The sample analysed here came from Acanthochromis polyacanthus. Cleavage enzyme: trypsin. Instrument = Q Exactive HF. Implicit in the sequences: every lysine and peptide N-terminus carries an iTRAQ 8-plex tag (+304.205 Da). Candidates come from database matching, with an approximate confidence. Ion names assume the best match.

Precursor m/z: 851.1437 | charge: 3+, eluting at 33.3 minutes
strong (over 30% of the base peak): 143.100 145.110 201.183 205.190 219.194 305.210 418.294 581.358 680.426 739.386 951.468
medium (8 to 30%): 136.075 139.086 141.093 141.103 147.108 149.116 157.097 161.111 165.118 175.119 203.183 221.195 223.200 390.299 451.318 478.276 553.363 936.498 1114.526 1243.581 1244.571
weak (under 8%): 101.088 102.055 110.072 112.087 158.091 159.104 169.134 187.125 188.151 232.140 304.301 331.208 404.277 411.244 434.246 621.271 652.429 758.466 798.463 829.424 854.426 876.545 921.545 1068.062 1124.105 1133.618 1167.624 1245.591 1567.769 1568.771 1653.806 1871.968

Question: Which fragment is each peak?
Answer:
* 175.119 = y1 +R
* 232.140 = y2 +G
* 331.208 = y3 +V
* 478.276 = y4 +F
* 739.386 = y6 +FN
* 951.468 = y8 +PD
* 1114.526 = y9 +Y
* 1243.581 = y10 +E
* 1871.968 = y13 +PVK
* 936.498 = y13²⁺
* 418.294 = b1 +L
* 581.358 = b2 +Y
* 680.426 = b3 +V
* 876.545 = b5 +PV
* 158.091 = y1-NH3
* 829.424 = y11-H2O²⁺
* 390.299 = a1
* 553.363 = a2
* 652.429 = a3
* 157.097 = int(VG)
* 758.466 = int(PVKE)
* 102.055 = Imm-E
* 112.087 = Imm-R-NH3
* 136.075 = Imm-Y
* 305.210 = cleaved tag

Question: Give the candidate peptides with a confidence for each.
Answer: LYVPVKEYPDFNFVGR (0.99)

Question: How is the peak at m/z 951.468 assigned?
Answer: Ion: y8. m/z: 951.468. Corresponds to the last 8 residues (PDFNFVGR), charge 1+.

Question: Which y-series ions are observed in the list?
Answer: y1, y2, y3, y4, y6, y8, y9, y10 and y13.